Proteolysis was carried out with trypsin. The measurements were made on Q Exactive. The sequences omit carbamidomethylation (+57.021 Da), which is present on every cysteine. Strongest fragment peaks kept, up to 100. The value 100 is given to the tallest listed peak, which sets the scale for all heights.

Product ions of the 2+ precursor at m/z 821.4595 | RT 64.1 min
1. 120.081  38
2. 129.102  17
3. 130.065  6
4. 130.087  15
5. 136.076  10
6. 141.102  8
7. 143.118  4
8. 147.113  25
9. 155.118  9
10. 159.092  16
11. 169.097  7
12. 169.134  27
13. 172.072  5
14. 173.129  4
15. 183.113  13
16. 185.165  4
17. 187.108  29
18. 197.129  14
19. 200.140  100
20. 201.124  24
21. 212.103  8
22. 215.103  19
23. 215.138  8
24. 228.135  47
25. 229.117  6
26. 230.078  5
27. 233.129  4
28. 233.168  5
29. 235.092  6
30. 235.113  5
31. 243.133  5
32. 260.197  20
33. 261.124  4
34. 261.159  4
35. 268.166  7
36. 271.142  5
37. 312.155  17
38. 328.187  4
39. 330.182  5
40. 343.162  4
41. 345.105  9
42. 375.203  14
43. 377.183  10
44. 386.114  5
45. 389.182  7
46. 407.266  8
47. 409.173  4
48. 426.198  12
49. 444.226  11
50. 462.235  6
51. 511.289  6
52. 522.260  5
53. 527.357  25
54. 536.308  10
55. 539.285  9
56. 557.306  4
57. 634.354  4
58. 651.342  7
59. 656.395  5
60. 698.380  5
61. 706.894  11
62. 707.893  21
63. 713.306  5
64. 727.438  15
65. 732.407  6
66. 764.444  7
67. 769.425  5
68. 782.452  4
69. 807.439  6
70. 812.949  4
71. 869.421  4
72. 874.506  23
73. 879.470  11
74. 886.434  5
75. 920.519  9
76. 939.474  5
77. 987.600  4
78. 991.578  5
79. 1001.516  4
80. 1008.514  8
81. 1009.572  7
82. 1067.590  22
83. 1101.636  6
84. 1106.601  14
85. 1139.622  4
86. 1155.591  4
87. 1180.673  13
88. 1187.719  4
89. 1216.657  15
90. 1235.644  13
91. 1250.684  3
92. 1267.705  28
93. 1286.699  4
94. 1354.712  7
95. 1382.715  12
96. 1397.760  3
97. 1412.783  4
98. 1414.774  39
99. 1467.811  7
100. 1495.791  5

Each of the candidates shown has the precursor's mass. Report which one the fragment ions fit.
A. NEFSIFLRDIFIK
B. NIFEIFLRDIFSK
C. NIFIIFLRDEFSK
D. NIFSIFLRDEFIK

Choice D (NIFSIFLRDEFIK). The matched b and y ions number 7 for A, 9 for B, 9 for C and 21 for D.

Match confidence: 0.99
Peaks accounted for: 200.14 is a(2); 228.14 is b(2); 1414.77 is y(11); 120.08 is imm. F; 1267.71 is y(10); 147.11 is y(1); 201.12 is int. SI; 1067.59 is y(8); 707.89 is y(11)²⁺; 260.20 is y(2); 129.10 is y(1)-H2O; 130.09 is y(1)-NH3; 1106.60 is b(9); 375.20 is b(3); 183.11 is int. SI-H2O; 1235.64 is b(10); 1180.67 is y(9); 1382.72 is b(11); 444.23 is b(4)-H2O; 536.31 is y(4); 920.52 is y(7); 407.27 is y(3); 1467.81 is a(12); 651.34 is y(5); 1354.71 is a(11); 462.24 is b(4); 807.44 is y(6); 991.58 is b(8); 1495.79 is b(12); 634.35 is y(10)²⁺; 173.13 is int. SI-CO; 261.16 is int. IF; 557.31 is b(5)-H2O; 812.95 is precursor-NH3²⁺; 1397.76 is y(11)-NH3; 1250.68 is y(10)-NH3